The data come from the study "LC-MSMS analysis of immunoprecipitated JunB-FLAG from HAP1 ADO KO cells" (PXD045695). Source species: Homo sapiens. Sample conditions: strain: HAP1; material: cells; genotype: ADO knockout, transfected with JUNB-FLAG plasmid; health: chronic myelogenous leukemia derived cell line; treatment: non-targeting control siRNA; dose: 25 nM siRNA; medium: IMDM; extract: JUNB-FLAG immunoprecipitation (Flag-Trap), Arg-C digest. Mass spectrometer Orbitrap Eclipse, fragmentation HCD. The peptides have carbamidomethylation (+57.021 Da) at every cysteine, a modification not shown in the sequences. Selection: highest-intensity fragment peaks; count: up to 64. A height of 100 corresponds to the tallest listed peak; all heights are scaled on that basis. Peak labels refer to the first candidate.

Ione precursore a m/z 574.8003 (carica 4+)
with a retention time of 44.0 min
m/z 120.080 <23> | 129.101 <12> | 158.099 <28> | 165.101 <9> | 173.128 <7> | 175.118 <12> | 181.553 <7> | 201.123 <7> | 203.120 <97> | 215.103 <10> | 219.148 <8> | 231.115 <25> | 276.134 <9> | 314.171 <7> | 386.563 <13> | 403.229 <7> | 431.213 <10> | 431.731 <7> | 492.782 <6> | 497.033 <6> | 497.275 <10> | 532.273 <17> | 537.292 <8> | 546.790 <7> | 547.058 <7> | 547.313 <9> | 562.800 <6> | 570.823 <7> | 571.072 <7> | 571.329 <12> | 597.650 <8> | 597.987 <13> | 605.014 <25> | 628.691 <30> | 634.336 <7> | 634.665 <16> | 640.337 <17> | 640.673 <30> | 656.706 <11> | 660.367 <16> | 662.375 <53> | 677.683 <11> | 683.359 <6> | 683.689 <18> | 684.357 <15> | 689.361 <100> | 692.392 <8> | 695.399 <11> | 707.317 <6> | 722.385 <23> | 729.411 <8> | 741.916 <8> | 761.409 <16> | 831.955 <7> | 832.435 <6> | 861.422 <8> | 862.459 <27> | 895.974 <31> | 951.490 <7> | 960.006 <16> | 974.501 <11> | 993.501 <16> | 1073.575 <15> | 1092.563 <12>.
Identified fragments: 175.118: y1, 403.229: y3, 532.273: y4, 660.367: y5, 761.409: y6, 862.459: y7, 431.731: y7^2, 993.501: y8, 1092.563: y9, 546.790: y9^2, 895.974: y15^2, 597.650: y15^3, 960.006: y16^2, 640.337: y16^3, 689.361: y17^3, 722.385: y18^3, 231.115: b2, 951.490: y16-NH3^2, 203.120: a2, 276.134: internal FQ, 120.080: imm(F), 597.987: y15^3 iso1, 640.673: y16^3 iso1
Suggested sequence: MVFQENSRVIVMTTKEVER - secure, 99%
Modifications: none; Chemical formula: C98H166N28O31S2; Calculated mass: 2295.1715 Da; Precursor mass error: +0.2 ppm; Matched intensity: 53%; Bond coverage: 12 of 18; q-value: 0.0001; Measured neutral mass: 2295.172 Da; Order not fixed by the main ion series: E5-I10, V17-E18